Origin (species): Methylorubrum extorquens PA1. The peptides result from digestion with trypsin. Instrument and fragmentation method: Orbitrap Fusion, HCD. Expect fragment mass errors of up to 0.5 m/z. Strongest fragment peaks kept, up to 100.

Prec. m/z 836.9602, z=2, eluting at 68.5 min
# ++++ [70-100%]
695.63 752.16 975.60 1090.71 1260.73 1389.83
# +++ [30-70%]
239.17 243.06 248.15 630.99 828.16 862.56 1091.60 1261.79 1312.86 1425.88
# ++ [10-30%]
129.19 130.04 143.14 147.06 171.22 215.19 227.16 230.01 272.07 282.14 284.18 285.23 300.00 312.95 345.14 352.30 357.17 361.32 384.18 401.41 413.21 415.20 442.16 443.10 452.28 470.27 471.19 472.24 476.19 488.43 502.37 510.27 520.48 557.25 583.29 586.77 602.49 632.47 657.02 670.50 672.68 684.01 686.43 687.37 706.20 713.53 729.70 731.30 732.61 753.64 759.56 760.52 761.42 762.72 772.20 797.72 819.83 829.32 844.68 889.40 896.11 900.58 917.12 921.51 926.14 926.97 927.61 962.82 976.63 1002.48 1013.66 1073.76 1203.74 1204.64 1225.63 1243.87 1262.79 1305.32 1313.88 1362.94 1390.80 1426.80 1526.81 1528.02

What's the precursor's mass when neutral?
The expression (m/z − 1.00728) × 2 evaluates to 1671.906 Da.

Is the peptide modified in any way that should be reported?
Nope.

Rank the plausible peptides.
GLIEGIDLTERDLTK
Estimated confidence: very strong

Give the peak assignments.
752.16 y(13)^2+, 975.60 y(8), 1260.73 y(11), 695.63 y(12)^2+, 1090.71 y(9), 1389.83 y(12), 630.99 y(11)^2+, 248.15 y(2), 828.16 p-18^2+, 862.56 y(7), 1425.88 b(13), 1312.86 b(12), 1091.60 y(9) M+1, 1261.79 y(11) M+1, 470.27 b(5), 147.06 y(1), 632.47 y(5), 171.22 b(2), 129.19 y(1)-18, 361.32 y(3), 488.43 y(8)^2+, 1526.81 b(14), 284.18 b(3), 1390.80 y(12) M+1, 143.14 a(2), 670.50 a(7), 1203.74 y(10), 1204.64 y(10) M+1, 976.63 y(8) M+1, 1426.80 b(13) M+1, 452.28 b(5)-18, 761.42 y(6), 583.29 b(6), 602.49 y(10)^2+, 413.21 b(4), 1313.88 b(12) M+1, 1013.66 a(10), 471.19 b(5) M+1

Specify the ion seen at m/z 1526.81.
The peak at m/z 1526.81 comes from b(14), that is, the first 14 residues (GLIEGIDLTERDLT), charge 1+.